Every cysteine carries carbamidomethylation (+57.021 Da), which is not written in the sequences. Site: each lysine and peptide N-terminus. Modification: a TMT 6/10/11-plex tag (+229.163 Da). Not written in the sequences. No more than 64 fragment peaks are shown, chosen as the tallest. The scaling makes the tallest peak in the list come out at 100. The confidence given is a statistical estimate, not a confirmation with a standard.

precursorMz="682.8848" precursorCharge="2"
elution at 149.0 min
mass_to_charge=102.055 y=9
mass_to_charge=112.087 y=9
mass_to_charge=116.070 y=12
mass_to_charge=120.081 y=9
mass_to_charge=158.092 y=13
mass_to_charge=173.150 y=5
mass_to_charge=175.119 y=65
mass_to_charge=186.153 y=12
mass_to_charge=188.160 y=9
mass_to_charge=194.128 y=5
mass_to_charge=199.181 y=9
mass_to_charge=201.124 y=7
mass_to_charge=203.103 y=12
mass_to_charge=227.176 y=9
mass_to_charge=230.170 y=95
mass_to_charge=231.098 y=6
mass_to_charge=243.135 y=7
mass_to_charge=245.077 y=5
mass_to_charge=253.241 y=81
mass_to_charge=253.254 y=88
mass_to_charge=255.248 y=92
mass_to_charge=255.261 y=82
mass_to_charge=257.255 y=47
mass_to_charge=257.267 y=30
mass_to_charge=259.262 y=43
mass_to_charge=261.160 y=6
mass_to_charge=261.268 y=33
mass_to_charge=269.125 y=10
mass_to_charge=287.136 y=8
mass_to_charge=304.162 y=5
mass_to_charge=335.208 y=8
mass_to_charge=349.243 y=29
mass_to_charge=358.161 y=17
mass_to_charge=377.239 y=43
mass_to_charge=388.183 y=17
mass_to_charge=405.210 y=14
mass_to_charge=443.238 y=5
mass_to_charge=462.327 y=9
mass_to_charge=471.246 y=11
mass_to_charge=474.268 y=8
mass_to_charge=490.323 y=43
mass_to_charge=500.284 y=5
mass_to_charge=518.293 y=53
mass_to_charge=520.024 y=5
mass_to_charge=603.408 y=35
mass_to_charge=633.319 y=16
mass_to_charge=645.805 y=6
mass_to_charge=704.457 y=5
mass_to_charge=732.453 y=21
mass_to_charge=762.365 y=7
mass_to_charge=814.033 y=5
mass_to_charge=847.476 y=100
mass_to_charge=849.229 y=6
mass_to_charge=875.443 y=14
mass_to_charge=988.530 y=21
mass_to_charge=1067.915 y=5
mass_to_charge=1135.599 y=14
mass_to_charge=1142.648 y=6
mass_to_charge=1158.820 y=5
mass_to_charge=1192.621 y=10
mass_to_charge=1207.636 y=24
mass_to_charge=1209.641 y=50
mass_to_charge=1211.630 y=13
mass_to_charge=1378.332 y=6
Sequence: FLLEDITER, 0.99
PTMs: only the fixed ones; Formula: C59[13C]4H102N13[15N]O19; Share of listed intensity explained: 46%; Cleavages seen: 8 of 8; From protein: Cytochrome P450, family 4 (MGAL_10B083443, A0A8B6D0A1); Organism: Mytilus galloprovincialis; Order not fixed by the main ion series: none
Assignments:
- 102.055: imm. E
- 112.087: imm. R-NH3
- 120.081: imm. F
- 158.092: y1-NH3
- 175.119: y1
- 230.170: whole tag
- 287.136: y2-NH3
- 304.162: y2
- 349.243: a1
- 358.161: int LED
- 377.239: b1
- 388.183: y3-NH3
- 405.210: y3
- 462.327: a2
- 471.246: int LLED
- 490.323: b2
- 500.284: y4-H2O
- 518.293: y4
- 603.408: b3
- 633.319: y5
- 704.457: a4
- 732.453: b4
- 762.365: y6
- 847.476: b5
- 875.443: y7
- 988.530: y8

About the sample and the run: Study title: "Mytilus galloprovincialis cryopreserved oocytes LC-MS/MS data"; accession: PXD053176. The analysed material came from Mytilus galloprovincialis. Peptides were produced with trypsin as the protease. MS used: LTQ Orbitrap Elite.